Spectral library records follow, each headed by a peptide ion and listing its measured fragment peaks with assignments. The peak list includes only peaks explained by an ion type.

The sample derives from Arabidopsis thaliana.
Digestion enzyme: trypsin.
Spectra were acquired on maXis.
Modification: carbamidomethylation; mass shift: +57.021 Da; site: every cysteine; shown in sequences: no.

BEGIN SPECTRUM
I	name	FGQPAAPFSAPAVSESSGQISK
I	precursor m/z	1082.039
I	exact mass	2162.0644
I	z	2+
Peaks
[333.155,8] b3, [501.245,11] b5,
[532.304,3] y5, [544.289,5] a6,
[554.275,4] b6-H2O, [555.253,12] b6-NH3,
[572.283,100] b6, [706.377,3] y7,
[816.409,5] b8, [903.431,8] b9,
[915.964,39] y19(2+), [922.449,11] y9,
[956.455,5] b10-H2O, [974.471,16] b10,
[979.987,4] y20(2+), [1021.524,3] y10,
[1189.606,23] y12, [1241.635,3] b13,
[1242.645,4] y13-H2O, [1260.628,3] y13,
[1261.641,3] y13 M+1, [1347.687,4] y14,
[1591.801,58] y16, [1830.922,1] y19
END SPECTRUM
Assignment confidence: 0.99

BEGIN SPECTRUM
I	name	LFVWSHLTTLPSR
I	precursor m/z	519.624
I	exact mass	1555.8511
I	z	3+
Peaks
[233.163,22] a2, [262.153,11] y2,
[338.183,16] int SHL, [342.177,34] y3-NH3,
[359.203,23] y3, [411.180,15] int WSH,
[455.262,14] y4-NH3, [462.767,39] y8(2+),
[472.287,21] y4, [524.264,17] int WSHL,
[573.334,36] y5, [599.320,14] y10(2+),
[674.382,100] y6, [787.463,75] y7,
[924.527,46] y8, [1011.564,36] y9,
[1197.634,13] y10
END SPECTRUM
Assignment confidence: 0.99

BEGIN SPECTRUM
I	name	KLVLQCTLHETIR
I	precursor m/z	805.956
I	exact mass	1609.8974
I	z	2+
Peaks
[341.254,65] b3, [389.248,56] y3,
[454.341,52] b4, [518.291,56] y4,
[582.398,57] b5, [655.352,32] y5,
[685.367,87] y11(2+), [741.906,30] y12(2+),
[797.446,73] p-NH3(2+), [869.485,86] y7,
[1253.628,28] y10-NH3, [1270.659,100] y10,
[1369.728,26] y11
END SPECTRUM
Assignment confidence: 0.99

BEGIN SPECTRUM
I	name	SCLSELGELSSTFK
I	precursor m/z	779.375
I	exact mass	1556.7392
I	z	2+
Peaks
[248.073,25] b2, [361.153,22] b3,
[426.214,22] y8-NH3(2+), [482.261,29] y4,
[569.290,13] y5, [577.226,19] b5,
[682.379,27] y6, [811.415,19] y7,
[868.440,100] y8, [981.528,59] y9,
[1110.563,32] y10, [1197.598,96] y11,
[1310.693,52] y12
END SPECTRUM
Assignment confidence: 0.99

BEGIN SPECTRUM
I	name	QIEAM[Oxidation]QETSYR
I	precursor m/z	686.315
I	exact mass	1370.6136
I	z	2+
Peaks
[214.159,18] a2, [353.180,28] b3-H2O,
[354.163,58] b3-NH3, [425.215,34] y3,
[508.253,20] y4-H2O, [526.260,86] y4,
[655.305,28] y5, [677.309,100] p-H2O(2+),
[783.365,49] y6, [930.388,45] y7,
[1001.436,13] y8, [1066.482,44] y9-CH4SO,
[1130.477,75] y9
END SPECTRUM
Assignment confidence: 0.99

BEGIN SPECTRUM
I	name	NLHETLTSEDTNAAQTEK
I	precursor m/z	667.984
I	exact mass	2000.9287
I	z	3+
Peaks
[365.195,28] b3, [396.212,37] b7-H2O(2+),
[439.721,36] b8-H2O(2+), [488.243,26] y4-NH3,
[505.263,35] y4, [576.299,100] y5,
[595.280,29] b5, [647.330,57] y6,
[669.789,37] b12-NH3(2+), [690.355,28] b6-H2O,
[708.372,23] b6, [761.377,60] y7,
[791.417,30] b7-H2O, [809.421,38] b7,
[862.428,52] y8, [878.435,39] b8-H2O,
[977.460,27] y9, [1088.496,23] y10-H2O
END SPECTRUM
Assignment confidence: 0.99